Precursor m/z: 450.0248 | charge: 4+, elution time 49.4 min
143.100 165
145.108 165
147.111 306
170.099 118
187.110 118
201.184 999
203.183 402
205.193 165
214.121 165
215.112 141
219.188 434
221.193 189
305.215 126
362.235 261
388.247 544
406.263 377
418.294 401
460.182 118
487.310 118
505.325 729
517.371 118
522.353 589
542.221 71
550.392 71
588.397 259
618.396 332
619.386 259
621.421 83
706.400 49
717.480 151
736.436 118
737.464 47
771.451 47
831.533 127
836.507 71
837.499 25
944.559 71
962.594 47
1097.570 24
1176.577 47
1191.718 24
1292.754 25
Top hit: (+304.21)-TVIVNMVDVAK(+304.21)
Probability: 0.99
Close rivals: nothing close
Modifications: an iTRAQ 8-plex tag on the N-terminus and an iTRAQ 8-plex tag on K11
Elemental formula: C66[13C]14H141N19[15N]2O22S
Calculated monoisotopic mass: 1796.0691 Da
Mass error: +0.5 ppm
Share of listed intensity explained: 29%
Bond coverage: 7 of 10
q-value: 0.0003
Source protein: Eukaryotic translation initiation factor 5 (EIF5, P55010)
Species: Homo sapiens
Observed mass: 1796.070 Da
Stretches of unproven order: I3-V4, M6-V7, A10-K11
Explained peaks: {"y2": 522.353, "y3": 621.421, "y4": 736.436, "y9": 1292.754, "b1": 406.263, "b2": 505.325, "b4": 717.480, "b5": 831.533, "b2-H2O": 487.310, "b6-H2O": 944.559, "internal-NMVD": 460.182}

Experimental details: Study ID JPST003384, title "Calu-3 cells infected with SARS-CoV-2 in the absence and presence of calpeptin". Biological source: Homo sapiens. Experimental condition: strain: Calu-3; material: cells. The protein sample was treated with trypsin for digestion. The mass spectrometer used for acquisition was TripleTOF 5600.